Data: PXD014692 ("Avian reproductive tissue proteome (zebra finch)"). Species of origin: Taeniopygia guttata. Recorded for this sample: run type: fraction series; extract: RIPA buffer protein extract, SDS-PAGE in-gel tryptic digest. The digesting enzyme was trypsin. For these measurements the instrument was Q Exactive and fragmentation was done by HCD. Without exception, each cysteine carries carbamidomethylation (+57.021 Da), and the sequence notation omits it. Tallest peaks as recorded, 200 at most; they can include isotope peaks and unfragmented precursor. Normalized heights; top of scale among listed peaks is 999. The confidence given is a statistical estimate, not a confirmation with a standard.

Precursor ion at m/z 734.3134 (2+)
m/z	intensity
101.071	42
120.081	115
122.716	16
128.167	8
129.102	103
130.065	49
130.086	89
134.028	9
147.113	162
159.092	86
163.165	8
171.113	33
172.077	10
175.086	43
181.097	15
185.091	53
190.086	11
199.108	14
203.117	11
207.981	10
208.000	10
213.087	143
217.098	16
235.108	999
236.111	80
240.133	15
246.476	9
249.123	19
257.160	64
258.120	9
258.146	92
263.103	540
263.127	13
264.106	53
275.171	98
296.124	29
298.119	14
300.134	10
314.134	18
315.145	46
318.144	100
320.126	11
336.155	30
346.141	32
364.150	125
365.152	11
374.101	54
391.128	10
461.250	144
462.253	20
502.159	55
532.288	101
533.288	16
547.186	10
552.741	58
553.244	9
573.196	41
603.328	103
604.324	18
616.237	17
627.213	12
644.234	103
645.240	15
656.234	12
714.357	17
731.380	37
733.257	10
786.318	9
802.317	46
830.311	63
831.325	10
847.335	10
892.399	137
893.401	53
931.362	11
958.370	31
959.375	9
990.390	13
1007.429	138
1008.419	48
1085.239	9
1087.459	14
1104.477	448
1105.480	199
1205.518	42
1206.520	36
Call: DFTPDCQ[Deamidated]AAWQK
Estimated confidence: 0.99
PTMs: deamidation on Q7
Elemental formula: C64H90N16O22S
Calculated monoisotopic mass: 1466.6136 Da
Mass error: -0.9 ppm
Matched intensity: 85%
Bond coverage: 9 of 11
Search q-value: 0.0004
Measured neutral mass: 1466.612 Da
Order not shown by the fragments: D1-F2, C6-Q7
Assignments: 101.071 imm. Q; 120.081 imm. F; 129.102 y1-18; 130.086 y1-17; 147.113 y1; 159.092 imm. W; 171.113 internal TP-28; 181.097 internal TP-18; 185.091 internal PD-28; 199.108 internal TP; 213.087 internal PD; 235.108 a2; 236.111 a2 iso1; 249.123 internal FT; 257.160 y2-18; 258.146 y2-17; 263.103 b2; 264.106 b2 iso1; 275.171 y2; 296.124 internal TPD-18; 314.134 internal TPD; 315.145 internal WQ; 336.155 a3; 346.141 b3-18; 364.150 b3; 365.152 b3 iso1; 461.250 y3; 462.253 y3 iso1; 502.159 internal PDCQ[Deamidated]; 532.288 y4; 533.288 y4 iso1; 552.741 y9(2+); 553.244 y9(2+) iso1; 573.196 internal PDCQ[Deamidated]A; 603.328 y5; 644.234 internal PDCQ[Deamidated]AA; 645.240 internal PDCQ[Deamidated]AA iso1; 892.399 y7; 893.401 y7 iso1; 990.390 y8-17; 1007.429 y8; 1087.459 y9-17; 1104.477 y9; 1105.480 y9 iso1; 1205.518 y10; 1206.520 y10 iso1